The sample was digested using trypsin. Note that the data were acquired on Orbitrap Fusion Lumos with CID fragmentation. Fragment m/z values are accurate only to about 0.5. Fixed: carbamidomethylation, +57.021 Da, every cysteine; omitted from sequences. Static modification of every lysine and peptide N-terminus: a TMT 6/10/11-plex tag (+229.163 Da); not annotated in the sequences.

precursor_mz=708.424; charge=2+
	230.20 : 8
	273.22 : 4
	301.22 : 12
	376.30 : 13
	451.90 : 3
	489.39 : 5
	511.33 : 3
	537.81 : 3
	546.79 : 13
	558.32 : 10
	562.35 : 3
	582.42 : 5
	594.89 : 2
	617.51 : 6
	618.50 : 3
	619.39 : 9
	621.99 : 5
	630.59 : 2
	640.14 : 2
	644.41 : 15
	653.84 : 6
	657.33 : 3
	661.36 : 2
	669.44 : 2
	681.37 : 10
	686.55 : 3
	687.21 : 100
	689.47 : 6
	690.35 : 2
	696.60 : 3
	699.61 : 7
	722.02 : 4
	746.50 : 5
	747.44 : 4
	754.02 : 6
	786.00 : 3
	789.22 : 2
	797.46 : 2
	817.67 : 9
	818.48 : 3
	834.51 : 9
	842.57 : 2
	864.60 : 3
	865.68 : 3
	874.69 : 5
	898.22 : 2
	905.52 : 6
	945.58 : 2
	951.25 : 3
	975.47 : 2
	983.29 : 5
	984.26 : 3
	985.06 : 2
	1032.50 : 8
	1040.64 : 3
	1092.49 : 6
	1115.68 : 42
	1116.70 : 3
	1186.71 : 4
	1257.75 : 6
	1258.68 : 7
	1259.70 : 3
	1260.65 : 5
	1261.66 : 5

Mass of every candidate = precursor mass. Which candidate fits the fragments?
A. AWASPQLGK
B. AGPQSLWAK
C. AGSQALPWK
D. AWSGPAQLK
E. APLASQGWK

Pick E, APLASQGWK.

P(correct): 0.99
Annotated peaks:
- 376.30: y1
- 562.35: y2
- 619.39: y3
- 834.51: y5
- 905.52: y6
- 1115.68: y8
- 558.32: y8^2
- 301.22: b1
- 511.33: b3
- 582.42: b4
- 669.44: b5
- 797.46: b6
- 1040.64: b8
- 273.22: a1
- 1116.70: y8 iso1